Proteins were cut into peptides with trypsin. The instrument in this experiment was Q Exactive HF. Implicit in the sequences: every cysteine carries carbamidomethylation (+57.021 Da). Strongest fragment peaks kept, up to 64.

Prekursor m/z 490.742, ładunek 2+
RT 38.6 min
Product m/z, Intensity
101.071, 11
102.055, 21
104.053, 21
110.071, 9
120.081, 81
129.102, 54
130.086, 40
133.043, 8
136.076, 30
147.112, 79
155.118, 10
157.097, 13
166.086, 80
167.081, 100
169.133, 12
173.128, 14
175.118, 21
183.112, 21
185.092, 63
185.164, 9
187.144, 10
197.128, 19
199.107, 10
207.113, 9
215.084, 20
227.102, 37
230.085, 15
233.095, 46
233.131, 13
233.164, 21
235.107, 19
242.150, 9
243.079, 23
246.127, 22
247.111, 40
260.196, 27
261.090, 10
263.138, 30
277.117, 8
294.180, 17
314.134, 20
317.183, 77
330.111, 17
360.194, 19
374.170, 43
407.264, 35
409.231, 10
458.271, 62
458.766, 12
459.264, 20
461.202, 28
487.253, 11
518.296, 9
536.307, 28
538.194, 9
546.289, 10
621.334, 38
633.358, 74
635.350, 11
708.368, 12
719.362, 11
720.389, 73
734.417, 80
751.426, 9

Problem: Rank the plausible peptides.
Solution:
  EMSPEFIK: secure

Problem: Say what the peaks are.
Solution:
- 147.112: y1
- 260.196: y2
- 407.264: y3
- 536.307: y4
- 633.358: y5
- 317.183: y5²⁺
- 720.389: y6
- 261.090: b2
- 129.102: y1-H2O
- 130.086: y1-NH3
- 518.296: y4-H2O
- 243.079: b2-H2O
- 330.111: b3-H2O
- 102.055: a1
- 233.095: a2
- 314.134: int(SPE)
- 374.170: int(PEF)
- 461.202: int(SPEF)
- 487.253: int(PEFI)
- 104.053: immonium M
- 120.081: immonium F

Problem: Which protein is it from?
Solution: NAD(P) transhydrogenase, mitochondrial (LOC116305171, A0A6P8IV90, Actinia tenebrosa), residues 308 to 315.